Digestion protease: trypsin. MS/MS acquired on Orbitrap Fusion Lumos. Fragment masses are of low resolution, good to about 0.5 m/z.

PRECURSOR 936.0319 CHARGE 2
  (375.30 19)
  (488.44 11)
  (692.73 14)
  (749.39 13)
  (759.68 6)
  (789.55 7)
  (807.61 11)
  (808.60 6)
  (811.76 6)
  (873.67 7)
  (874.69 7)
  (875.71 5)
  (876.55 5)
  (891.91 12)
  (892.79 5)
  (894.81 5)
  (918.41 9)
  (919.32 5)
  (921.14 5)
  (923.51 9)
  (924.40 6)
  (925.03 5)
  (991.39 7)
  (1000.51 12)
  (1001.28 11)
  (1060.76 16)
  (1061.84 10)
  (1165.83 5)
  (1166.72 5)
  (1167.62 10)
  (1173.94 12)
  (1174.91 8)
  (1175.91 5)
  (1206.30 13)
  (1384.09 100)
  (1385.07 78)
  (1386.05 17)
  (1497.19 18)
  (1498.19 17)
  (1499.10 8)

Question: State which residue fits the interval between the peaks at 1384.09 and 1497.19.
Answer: For a gap of 113.10, the match is leucine or isoleucine (L/I), with residue mass 113.08.

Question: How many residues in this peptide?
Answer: It contains 17 residues.

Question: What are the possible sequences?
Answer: NFILPILEGDDTGLLLK
ID confidence: confident, 99%

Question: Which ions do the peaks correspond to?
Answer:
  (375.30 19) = b3
  (488.44 11) = b4
  (692.73 14) = y13 2+
  (749.39 13) = y14 2+
  (759.68 6) = y7
  (789.55 7) = unassigned
  (807.61 11) = unassigned
  (808.60 6) = unassigned
  (811.76 6) = b7
  (873.67 7) = unassigned
  (874.69 7) = unassigned
  (875.71 5) = unassigned
  (876.55 5) = unassigned
  (891.91 12) = unassigned
  (892.79 5) = unassigned
  (894.81 5) = unassigned
  (918.41 9) = unassigned
  (919.32 5) = unassigned
  (921.14 5) = unassigned
  (923.51 9) = unassigned
  (924.40 6) = unassigned
  (925.03 5) = unassigned
  (991.39 7) = unassigned
  (1000.51 12) = unassigned
  (1001.28 11) = unassigned
  (1060.76 16) = y10
  (1061.84 10) = y10 isotope
  (1165.83 5) = unassigned
  (1166.72 5) = unassigned
  (1167.62 10) = unassigned
  (1173.94 12) = y11
  (1174.91 8) = y11 isotope
  (1175.91 5) = unassigned
  (1206.30 13) = unassigned
  (1384.09 100) = y13
  (1385.07 78) = y13 isotope
  (1386.05 17) = unassigned
  (1497.19 18) = y14
  (1498.19 17) = y14 isotope
  (1499.10 8) = unassigned